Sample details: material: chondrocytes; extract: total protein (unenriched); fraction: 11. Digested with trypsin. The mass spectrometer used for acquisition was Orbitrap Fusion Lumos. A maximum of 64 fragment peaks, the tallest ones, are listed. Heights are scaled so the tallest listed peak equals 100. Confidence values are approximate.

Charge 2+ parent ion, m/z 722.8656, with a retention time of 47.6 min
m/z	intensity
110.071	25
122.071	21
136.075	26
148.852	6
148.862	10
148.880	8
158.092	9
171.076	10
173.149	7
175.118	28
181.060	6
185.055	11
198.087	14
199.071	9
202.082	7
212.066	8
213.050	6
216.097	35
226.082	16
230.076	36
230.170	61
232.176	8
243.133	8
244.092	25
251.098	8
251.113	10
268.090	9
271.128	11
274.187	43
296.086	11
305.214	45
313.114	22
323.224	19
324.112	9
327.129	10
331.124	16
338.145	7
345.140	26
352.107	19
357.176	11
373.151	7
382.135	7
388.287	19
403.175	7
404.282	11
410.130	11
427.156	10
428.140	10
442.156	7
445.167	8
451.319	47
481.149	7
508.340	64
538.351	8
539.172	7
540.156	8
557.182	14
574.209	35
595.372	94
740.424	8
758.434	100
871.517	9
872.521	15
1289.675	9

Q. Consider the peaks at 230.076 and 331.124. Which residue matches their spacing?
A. The spacing of 101.048 matches threonine (T), whose residue mass is 101.048.

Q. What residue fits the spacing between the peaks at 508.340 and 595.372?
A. The interval measures 87.032 and matches serine (S), residue mass 87.032.

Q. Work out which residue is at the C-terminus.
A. Residue: lysine (K).

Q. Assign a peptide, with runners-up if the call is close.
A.
1) DNTNEIYSGK[TMTpro] (very strong)

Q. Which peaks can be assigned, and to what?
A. 136.075 = imm. Y; 198.087 = internal NT-H2O; 202.082 = a2; 212.066 = b2-H2O; 213.050 = b2-NH3; 216.097 = internal NT; 226.082 = internal NE-H2O; 230.076 = b2; 243.133 = internal EI; 244.092 = internal NE; 305.214 = cleaved tag; 313.114 = b3-H2O; 327.129 = internal TNE-H2O; 331.124 = b3; 345.140 = internal TNE; 357.176 = internal NEI; 427.156 = b4-H2O; 428.140 = b4-NH3; 445.167 = b4; 451.319 = y1; 508.340 = y2; 557.182 = b5-NH3; 574.209 = b5; 595.372 = y3; 740.424 = y4-H2O; 758.434 = y4; 871.517 = y5

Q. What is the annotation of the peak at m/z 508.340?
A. The ion at m/z 508.340 is y2, corresponding to the last 2 residues (GK), charge 1+.

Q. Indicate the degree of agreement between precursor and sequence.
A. The calculated m/z comes out at 722.8656, for an error of 0.0 ppm.

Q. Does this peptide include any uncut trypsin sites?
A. The peptide contains none.